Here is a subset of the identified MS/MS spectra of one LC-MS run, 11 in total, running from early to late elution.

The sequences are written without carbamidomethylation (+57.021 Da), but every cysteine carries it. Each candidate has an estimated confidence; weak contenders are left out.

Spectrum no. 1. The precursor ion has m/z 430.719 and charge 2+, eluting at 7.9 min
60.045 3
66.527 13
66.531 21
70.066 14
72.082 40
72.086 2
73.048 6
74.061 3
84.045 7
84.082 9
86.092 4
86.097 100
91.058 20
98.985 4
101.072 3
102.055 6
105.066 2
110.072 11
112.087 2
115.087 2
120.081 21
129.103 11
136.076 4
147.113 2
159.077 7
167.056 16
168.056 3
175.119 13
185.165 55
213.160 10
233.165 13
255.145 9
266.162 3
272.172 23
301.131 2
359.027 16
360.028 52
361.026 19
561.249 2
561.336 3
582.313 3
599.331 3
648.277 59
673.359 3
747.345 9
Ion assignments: 175.119 is y1 +R, 272.172 is y2 +P, 561.249 is y4 +CE, 648.277 is y5 +S, 747.345 is y6 +V, 213.160 is b2 +LV, 255.145 is y2-NH3, 185.165 is a2, 60.045 is imm. S, 70.066 is imm. P, 72.082 is imm. V, 84.045 is imm. E-H2O, 86.097 is imm. L/I, 102.055 is imm. E, 112.087 is imm. R-NH3
Interpretation: LVSCEPR
Estimated confidence: confident
Species: Myxococcus xanthus

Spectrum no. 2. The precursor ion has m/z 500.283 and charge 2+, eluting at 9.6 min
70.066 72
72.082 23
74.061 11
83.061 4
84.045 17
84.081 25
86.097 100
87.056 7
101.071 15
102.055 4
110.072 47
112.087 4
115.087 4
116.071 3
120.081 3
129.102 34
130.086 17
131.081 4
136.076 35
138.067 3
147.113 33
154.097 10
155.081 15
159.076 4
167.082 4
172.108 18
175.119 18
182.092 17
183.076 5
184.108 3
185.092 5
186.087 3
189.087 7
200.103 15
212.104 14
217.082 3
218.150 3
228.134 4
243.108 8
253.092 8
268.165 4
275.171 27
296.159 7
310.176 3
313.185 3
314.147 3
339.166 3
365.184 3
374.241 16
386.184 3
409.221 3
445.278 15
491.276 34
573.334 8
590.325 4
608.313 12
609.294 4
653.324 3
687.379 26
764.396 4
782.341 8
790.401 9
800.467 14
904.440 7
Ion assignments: 147.113 is y1 +K, 218.150 is y2 +A, 275.171 is y3 +G, 374.241 is y4 +V, 445.278 is y5 +A, 573.334 is y6 +Q, 687.379 is y7 +N, 800.467 is y8 +I, 200.103 is b2 +QA, 313.185 is b3 +I, 129.102 is y1-H2O, 130.086 is y1-NH3, 182.092 is b2-H2O, 183.076 is b2-NH3, 296.159 is b3-NH3, 409.221 is b4-H2O, 608.313 is b6-H2O, 609.294 is b6-NH3, 764.396 is b8-H2O, 101.071 is a1, 172.108 is a2, 491.276 is precursor-H2O^2+, 228.134 is int. IN, 243.108 is int. NQ, 314.147 is int. NQA, 72.082 is imm. V, 84.045 is imm. Q-NH3, 84.081 is imm. K-NH3, 86.097 is imm. L/I, 87.056 is imm. N
Interpretation: QAINQAVGAK
Estimated confidence: confident
Species: Myxococcus xanthus

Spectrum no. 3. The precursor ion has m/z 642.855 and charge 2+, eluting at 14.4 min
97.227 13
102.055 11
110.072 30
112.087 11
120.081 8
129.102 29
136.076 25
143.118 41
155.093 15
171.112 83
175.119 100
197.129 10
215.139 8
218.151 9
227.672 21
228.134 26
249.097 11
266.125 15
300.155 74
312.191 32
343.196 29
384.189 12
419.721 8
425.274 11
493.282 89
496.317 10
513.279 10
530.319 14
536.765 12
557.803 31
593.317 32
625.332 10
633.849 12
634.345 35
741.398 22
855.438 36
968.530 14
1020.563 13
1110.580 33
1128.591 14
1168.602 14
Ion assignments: 175.119 is y1 +R, 530.319 is y4 +QAR, 493.282 is y8^2+, 557.803 is y9^2+ +E, 593.317 is y10^2+ +A, 171.112 is b2 +VA, 300.155 is b3 +E, 1110.580 is b10, 513.279 is y4-NH3, 741.398 is y6-NH3, 855.438 is y7-NH3, 968.530 is y8-NH3, 1168.602 is y10-NH3, 143.118 is a2, 633.849 is precursor-H2O^2+, 634.345 is precursor-NH3^2+, 228.134 is int. LN, 102.055 is imm. E, 112.087 is imm. R-NH3
Interpretation: VAELNVEQARR
Estimated confidence: confident
Species: Myxococcus xanthus

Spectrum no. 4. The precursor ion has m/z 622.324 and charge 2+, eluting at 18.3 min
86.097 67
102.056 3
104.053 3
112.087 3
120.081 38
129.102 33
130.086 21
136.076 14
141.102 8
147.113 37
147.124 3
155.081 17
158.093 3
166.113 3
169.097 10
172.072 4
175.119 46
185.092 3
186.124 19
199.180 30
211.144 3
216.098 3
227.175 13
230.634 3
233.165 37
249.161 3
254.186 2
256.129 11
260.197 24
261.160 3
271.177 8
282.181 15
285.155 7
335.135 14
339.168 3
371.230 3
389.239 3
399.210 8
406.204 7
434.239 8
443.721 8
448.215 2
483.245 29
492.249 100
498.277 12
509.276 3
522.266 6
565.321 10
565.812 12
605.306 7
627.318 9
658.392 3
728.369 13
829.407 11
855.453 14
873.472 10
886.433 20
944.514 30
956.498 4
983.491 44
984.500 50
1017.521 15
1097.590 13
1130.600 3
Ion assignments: 175.119 is y1 +R, 399.210 is y3 +SH, 498.277 is y4 +V, 627.318 is y5 +E, 728.369 is y6 +T, 886.433 is y8 +GT, 443.721 is y8^2+, 983.491 is y9 +P, 492.249 is y9^2+, 261.160 is b2 +FL, 158.093 is y1-NH3, 406.204 is y7-H2O^2+, 483.245 is y9-H2O^2+, 233.165 is a2, 155.081 is int. PG, 211.144 is int. LP, 256.129 is int. PGT, 86.097 is imm. L/I, 102.056 is imm. E, 112.087 is imm. R-NH3, 120.081 is imm. F, 984.500 is y9 iso1
Interpretation: FLPGTTEVSHR
Estimated confidence: confident
Species: Myxococcus xanthus

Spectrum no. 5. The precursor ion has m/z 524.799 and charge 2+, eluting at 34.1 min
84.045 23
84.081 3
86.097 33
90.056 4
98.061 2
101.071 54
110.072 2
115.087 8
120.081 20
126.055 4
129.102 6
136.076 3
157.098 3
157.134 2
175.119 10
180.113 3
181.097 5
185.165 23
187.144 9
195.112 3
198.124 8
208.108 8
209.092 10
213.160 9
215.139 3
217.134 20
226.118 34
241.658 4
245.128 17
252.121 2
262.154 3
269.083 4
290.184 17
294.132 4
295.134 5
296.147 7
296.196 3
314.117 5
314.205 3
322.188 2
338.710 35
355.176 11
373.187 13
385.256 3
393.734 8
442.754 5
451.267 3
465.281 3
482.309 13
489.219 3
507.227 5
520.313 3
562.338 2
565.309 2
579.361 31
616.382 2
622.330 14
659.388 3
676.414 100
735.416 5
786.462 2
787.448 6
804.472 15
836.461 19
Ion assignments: 175.119 is y1 +R, 385.256 is y3 +PL, 482.309 is y4 +P, 241.658 is y4^2+, 579.361 is y5 +P, 290.184 is y5^2+, 676.414 is y6 +P, 338.710 is y6^2+, 804.472 is y7 +Q, 451.267 is y8^2+ +P, 245.128 is b2 +FP, 373.187 is b3 +Q, 465.281 is y4-NH3, 562.338 is y5-NH3, 659.388 is y6-NH3, 787.448 is y7-NH3, 442.754 is y8-NH3^2+, 355.176 is b3-H2O, 217.134 is a2, 195.112 is int. PP, 198.124 is int. PQ-CO, 226.118 is int. PQ, 84.045 is imm. Q-NH3, 86.097 is imm. L/I, 101.071 is imm. Q, 120.081 is imm. F
Interpretation: FPQPPPPLR
Estimated confidence: confident
Species: Myxococcus xanthus
Further peaks fit a co-eluting peptide: LVTLGVQYR, charge 2, m/z 524.81; its peaks: 213.160 is b2, 314.205 is b3, 565.309 is y4, 622.330 is y5, 735.416 is y6, 836.461 is y7

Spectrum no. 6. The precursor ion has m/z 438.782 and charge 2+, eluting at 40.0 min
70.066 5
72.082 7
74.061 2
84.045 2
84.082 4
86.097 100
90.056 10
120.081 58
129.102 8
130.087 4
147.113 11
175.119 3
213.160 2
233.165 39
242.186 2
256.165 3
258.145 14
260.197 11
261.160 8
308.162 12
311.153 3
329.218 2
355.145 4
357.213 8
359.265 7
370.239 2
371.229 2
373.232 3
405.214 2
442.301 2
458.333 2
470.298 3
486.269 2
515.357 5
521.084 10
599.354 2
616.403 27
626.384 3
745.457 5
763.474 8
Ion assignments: 147.113 is y1 +K, 260.197 is y2 +L, 359.265 is y3 +V, 458.333 is y4 +V, 515.357 is y5 +G, 616.403 is y6 +T, 763.474 is y7 +F, 261.160 is b2 +LF, 129.102 is y1-H2O, 130.087 is y1-NH3, 242.186 is y2-H2O, 745.457 is y7-H2O, 373.232 is y7-H2O^2+, 599.354 is b6-H2O, 233.165 is a2, 213.160 is int. VL, 256.165 is int. GVV, 258.145 is int. TGV, 357.213 is int. TGVV, 405.214 is int. FTGV, 72.082 is imm. V, 74.061 is imm. T, 84.082 is imm. K-NH3, 86.097 is imm. L/I, 120.081 is imm. F
Interpretation: LFTGVVLK
Estimated confidence: confident
Species: Myxococcus xanthus

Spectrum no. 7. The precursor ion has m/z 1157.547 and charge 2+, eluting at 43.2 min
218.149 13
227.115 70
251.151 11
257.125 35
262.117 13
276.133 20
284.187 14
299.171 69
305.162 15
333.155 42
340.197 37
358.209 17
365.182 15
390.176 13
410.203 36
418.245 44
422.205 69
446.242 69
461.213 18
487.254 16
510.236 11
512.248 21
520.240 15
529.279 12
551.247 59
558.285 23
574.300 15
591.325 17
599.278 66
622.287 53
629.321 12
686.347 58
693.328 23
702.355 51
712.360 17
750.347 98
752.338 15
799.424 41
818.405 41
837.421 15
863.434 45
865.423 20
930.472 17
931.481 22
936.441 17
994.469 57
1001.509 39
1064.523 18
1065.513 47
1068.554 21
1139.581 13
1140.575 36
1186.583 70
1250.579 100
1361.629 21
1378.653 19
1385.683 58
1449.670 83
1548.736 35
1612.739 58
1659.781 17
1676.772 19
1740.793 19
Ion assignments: 218.149 is y2 +AK, 365.182 is y3 +M[+15.9949], 422.205 is y4 +G, 551.247 is y5 +E, 622.287 is y6 +A, 693.328 is y7 +A, 750.347 is y8 +G, 863.434 is y9 +L, 994.469 is y10 +M, 1065.513 is y11 +A, 1250.579 is y13 +GQ, 1378.653 is y14 +Q, 1449.670 is y15 +A, 1612.739 is y16 +Y, 1740.793 is y17 +Q, 299.171 is b4, 446.242 is b5 +F, 574.300 is b6 +Q, 702.355 is b7 +Q, 865.423 is b8 +Y, 936.441 is b9 +A, 1064.523 is b10 +Q, 358.209 is y4-CH4SO, 487.254 is y5-CH4SO, 558.285 is y6-CH4SO, 629.321 is y7-CH4SO, 686.347 is y8-CH4SO, 799.424 is y9-CH4SO, 930.472 is y10-CH4SO, 1001.509 is y11-CH4SO, 1186.583 is y13-CH4SO, 1361.629 is y14-NH3, 1385.683 is y15-CH4SO, 1548.736 is y16-CH4SO, 418.245 is a5, 837.421 is a8, 257.125 is int. QQ, 262.117 is int. GGF, 276.133 is int. FQ, 333.155 is int. GFQ, 390.176 is int. GGFQ, 461.213 is int. GFQQ
Interpretation: LAGGFQQYAQGQAMLGAAEGM[+15.9949]AK
Estimated confidence: confident
Species: Myxococcus xanthus

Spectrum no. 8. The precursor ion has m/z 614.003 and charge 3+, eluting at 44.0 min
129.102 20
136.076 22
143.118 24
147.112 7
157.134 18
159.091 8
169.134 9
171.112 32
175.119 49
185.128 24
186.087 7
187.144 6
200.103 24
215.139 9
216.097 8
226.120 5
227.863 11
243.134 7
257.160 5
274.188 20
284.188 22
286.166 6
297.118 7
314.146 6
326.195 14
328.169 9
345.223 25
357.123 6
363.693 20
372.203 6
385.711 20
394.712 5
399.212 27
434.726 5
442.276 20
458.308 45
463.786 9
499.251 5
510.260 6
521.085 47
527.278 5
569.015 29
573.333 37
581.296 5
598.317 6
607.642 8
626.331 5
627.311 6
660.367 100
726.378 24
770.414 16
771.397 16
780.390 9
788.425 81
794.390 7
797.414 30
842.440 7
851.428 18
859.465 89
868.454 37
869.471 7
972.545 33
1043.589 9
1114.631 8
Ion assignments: 175.119 is y1 +R, 274.188 is y2 +V, 345.223 is y3 +A, 458.308 is y4 +L, 573.333 is y5 +D, 660.367 is y6 +S, 788.425 is y7 +Q, 394.712 is y7^2+, 859.465 is y8 +A, 972.545 is y9 +L, 1043.589 is y10 +A, 1114.631 is y11 +A, 171.112 is b2 +VA, 527.278 is b5 +LEN, 598.317 is b6 +A, 726.378 is b7 +Q, 797.414 is b8 +A, 868.454 is b9 +A, 257.160 is y2-NH3, 770.414 is y7-H2O, 771.397 is y7-NH3, 385.711 is y7-H2O^2+, 842.440 is y8-NH3, 510.260 is b5-NH3, 581.296 is b6-NH3, 780.390 is b8-NH3, 851.428 is b9-NH3, 143.118 is a2, 157.134 is int. AL-CO, 185.128 is int. AL, 186.087 is int. NA, 200.103 is int. AQ, 215.139 is int. LE-CO, 216.097 is int. QS, 243.134 is int. LE, 314.146 is int. NAQ
Interpretation: VALENAQAALAQSDLAVR
Estimated confidence: confident
Species: Myxococcus xanthus

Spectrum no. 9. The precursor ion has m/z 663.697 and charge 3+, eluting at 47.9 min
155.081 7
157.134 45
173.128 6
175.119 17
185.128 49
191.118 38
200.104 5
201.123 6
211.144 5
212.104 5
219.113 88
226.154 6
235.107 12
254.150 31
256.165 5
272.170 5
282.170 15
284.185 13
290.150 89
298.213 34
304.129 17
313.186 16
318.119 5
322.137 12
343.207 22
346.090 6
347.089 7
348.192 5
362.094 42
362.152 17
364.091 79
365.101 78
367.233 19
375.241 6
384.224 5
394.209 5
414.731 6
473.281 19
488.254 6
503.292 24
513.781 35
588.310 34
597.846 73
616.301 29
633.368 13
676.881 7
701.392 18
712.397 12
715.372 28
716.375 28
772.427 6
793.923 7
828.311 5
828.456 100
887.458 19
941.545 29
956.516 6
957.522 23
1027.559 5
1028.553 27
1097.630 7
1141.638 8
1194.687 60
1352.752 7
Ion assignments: 175.119 is y1 +R, 503.292 is y4 +KAE, 828.456 is y7 +PLD, 414.731 is y7^2+, 941.545 is y8 +L, 1097.630 is y10 +GV, 1194.687 is y11 +P, 597.846 is y11^2+, 633.368 is y12^2+ +A, 1352.752 is y13 +S, 676.881 is y13^2+, 712.397 is y14^2+ +A, 793.923 is y15^2+ +Y, 219.113 is b2 +FA, 290.150 is b3 +A, 191.118 is a2, 254.150 is int. PGV, 256.165 is int. AAL, 304.129 is int. YAS-H2O, 322.137 is int. YAS, 348.192 is int. ALY, 367.233 is int. PGVL
Interpretation: FAALYASAPGVLPLDKAER
Estimated confidence: confident
Species: Myxococcus xanthus

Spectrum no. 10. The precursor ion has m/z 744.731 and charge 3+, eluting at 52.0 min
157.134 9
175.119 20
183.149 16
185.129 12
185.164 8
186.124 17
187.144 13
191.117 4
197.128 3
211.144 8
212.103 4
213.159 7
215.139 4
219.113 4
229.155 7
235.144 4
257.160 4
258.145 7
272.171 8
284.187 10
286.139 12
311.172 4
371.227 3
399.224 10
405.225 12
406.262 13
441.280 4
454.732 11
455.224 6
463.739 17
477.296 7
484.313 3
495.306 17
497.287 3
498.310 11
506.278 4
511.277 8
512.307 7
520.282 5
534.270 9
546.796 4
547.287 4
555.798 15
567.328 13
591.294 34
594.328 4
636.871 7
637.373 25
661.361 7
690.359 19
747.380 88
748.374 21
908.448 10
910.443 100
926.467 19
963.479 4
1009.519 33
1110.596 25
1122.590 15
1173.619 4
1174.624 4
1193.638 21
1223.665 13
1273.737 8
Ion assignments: 175.119 is y1 +R, 405.225 is y3 +VM, 534.270 is y4 +E, 591.294 is y5 +G, 690.359 is y6 +V, 747.380 is y7 +G, 910.443 is y8 +Y, 1009.519 is y9 +V, 1122.590 is y10 +L, 1193.638 is y11 +A, 257.160 is b3 +AGK, 567.328 is b6 +PNV, 926.467 is b10, 463.739 is b10^2+, 520.282 is b11^2+ +I, 1110.596 is b12 +A, 555.798 is b12^2+, 1223.665 is b13 +L, 908.448 is b10-H2O, 454.732 is b10-H2O^2+, 455.224 is b10-NH3^2+, 511.277 is b11-H2O^2+, 546.796 is b12-H2O^2+, 547.287 is b12-NH3^2+, 157.134 is int. IA-CO, 185.129 is int. IA, 185.164 is int. LV-CO, 186.124 is int. GK, 187.144 is int. TI-CO, 197.128 is int. TI-H2O, 212.103 is int. PN, 213.159 is int. LV, 215.139 is int. TI, 286.139 is int. VGE, 311.172 is int. PNV
Interpretation: AGKPNVSGNTIALVYGVGEVMR
Estimated confidence: confident
Species: Myxococcus xanthus

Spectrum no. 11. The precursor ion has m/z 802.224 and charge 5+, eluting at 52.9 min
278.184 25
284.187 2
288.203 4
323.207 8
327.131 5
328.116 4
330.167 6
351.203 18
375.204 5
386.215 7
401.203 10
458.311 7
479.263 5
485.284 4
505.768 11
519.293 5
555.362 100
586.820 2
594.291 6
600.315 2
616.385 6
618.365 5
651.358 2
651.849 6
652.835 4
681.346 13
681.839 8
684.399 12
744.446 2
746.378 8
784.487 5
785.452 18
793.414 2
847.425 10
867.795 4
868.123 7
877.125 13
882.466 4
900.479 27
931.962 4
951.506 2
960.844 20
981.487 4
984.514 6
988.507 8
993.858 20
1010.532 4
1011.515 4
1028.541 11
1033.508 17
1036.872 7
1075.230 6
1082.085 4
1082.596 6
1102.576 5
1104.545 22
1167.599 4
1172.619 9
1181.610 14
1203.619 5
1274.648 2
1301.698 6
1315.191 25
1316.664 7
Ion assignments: 288.203 is y2 +LR, 458.311 is y4 +GL, 555.362 is y5 +P, 278.184 is y5^2+, 684.399 is y6 +E, 785.452 is y7 +T, 900.479 is y8 +D, 1028.541 is y9 +Q, 616.385 is b5, 744.446 is b6 +Q, 988.507 is b8 +ED, 1172.619 is b10 +LA, 586.820 is b10^2+, 984.514 is b17^2+, 1181.610 is b21^2+, 1315.191 is b24^2+ +PGL, 877.125 is b24^3+, 960.844 is b27^3+ +PPG, 993.858 is b28^3+ +V, 882.466 is y8-H2O, 1010.532 is y9-H2O, 1011.515 is y9-NH3, 505.768 is y9-H2O^2+, 1167.599 is y11-NH3, 681.346 is y13-NH3^2+, 485.284 is b4-H2O, 1104.545 is b20-NH3^2+, 330.167 is int. EVT, 351.203 is int. PPGV, 375.204 is int. VQF, 479.263 is int. PPGVQ, 519.293 is int. PGLPPG, 594.291 is int. PPGVQD
Interpretation: KVQFIQEDLAIVDTTHEVTGHPGLPPGVQDTEPGLLR
Estimated confidence: fairly confident
Species: Myxococcus xanthus

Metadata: Sample: Myxococcus xanthus DK 1622. Recorded for this sample: strain: DK1622 derivative. Protease: trypsin. MS used: Q Exactive.